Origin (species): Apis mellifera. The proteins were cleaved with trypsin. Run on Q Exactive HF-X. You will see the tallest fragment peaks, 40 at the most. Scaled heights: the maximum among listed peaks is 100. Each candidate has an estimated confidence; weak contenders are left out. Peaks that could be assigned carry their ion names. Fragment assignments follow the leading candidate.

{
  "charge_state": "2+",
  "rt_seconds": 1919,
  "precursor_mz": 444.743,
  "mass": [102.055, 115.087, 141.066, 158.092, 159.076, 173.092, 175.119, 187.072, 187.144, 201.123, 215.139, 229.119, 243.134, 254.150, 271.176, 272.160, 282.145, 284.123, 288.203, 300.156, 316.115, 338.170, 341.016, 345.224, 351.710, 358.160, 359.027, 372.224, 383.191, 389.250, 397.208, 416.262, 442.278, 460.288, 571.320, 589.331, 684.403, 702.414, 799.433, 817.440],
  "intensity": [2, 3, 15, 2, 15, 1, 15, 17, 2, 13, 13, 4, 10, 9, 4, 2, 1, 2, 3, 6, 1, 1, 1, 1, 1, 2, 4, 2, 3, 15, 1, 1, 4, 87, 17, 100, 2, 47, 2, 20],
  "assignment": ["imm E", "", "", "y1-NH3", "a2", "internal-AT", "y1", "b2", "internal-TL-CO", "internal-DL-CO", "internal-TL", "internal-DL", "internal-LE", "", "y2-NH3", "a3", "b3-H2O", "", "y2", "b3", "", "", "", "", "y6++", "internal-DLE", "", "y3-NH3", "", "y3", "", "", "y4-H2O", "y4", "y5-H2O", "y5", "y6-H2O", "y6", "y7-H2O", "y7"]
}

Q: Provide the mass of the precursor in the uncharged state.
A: 887.471 Da, calculated as (m/z − 1.00728) × 2.

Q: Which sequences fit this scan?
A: ADLEATLR
Confidence in the match: secure

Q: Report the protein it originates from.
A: Hyaluronidase (Q08169), residues 313 to 320 (shared; other genes: 1).

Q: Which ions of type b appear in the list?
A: b2 and b3.

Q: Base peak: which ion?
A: m/z 589.331 is labelled y5, which refers to the last 5 residues (EATLR), charge 1+.